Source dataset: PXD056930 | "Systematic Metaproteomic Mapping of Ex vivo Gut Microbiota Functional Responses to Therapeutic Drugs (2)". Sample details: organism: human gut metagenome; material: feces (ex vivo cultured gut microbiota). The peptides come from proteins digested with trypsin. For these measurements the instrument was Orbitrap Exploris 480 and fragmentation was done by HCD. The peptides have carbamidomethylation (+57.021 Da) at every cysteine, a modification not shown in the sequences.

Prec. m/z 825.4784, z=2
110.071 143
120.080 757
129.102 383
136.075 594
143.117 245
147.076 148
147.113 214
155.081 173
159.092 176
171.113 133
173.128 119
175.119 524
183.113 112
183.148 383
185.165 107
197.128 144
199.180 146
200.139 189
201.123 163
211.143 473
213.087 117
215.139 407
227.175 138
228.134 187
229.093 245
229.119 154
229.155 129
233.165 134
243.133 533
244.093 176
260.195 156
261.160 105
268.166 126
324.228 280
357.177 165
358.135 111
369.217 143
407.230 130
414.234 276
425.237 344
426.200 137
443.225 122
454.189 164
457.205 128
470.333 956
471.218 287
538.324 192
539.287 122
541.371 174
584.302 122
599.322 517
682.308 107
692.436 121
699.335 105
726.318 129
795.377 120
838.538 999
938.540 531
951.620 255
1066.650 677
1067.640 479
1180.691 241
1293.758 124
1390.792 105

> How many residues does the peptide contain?
The peptide has 15 residues.

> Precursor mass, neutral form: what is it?
1648.942 Da, which is the difference m/z − 1.00728 multiplied by 2.

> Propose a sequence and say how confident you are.
IENNIDIPSLAPLIK, probability 0.99

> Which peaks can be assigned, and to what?
147.113 (y1) | 260.195 (y2) | 470.333 (y4) | 541.371 (y5) | 838.538 (y8) | 951.620 (y9) | 1066.650 (y10) | 243.133 (b2) | 357.177 (b3) | 471.218 (b4) | 584.302 (b5) | 699.335 (b6) | 129.102 (y1-H2O) | 1390.792 (y13-NH3) | 454.189 (b4-NH3) | 682.308 (b6-NH3) | 215.139 (a2) | 443.225 (a4) | 324.228 (int(PLI)) | 358.135 (int(ENN)) | 457.205 (int(NNID))

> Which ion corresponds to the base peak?
m/z 838.538 is identified as y8, representing the last 8 residues (PSLAPLIK), charge 1+.

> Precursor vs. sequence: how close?
The error is +1.4 ppm relative to the theoretical m/z of 825.4773.

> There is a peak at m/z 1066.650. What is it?
The ion y10 accounts for m/z 1066.650: the last 10 residues (DIPSLAPLIK), charge 1+.